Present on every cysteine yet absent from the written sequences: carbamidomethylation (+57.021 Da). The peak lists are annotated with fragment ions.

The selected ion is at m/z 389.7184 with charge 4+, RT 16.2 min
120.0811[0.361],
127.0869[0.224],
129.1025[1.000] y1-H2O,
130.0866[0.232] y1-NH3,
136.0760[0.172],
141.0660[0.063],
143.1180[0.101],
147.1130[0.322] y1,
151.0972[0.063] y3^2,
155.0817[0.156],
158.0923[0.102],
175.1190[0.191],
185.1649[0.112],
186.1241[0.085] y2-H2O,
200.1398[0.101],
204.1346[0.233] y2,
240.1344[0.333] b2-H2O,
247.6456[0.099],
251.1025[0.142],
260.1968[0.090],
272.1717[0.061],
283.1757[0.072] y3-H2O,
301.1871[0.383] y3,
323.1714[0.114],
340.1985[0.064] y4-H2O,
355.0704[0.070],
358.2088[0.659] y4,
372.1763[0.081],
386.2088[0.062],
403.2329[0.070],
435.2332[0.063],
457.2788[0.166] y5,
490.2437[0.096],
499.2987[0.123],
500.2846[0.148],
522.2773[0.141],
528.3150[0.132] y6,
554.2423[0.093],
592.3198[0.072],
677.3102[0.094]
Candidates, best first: {"EKPM[+15.9949]KGEVIAVGPGK": "90%"}
Modified residues: oxidation on M4
Theoretical neutral mass: 1554.8440 Da
Matched intensity: 54%
Measured neutral mass: 1554.844 Da

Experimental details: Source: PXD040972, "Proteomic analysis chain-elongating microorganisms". Recorded for this sample: organism: Clostridium kluyveri-dominated enrichment culture; material: cell pellet; medium: mineral medium. The proteins underwent trypsin digestion. Instrument = Q Exactive; fragmentation = HCD.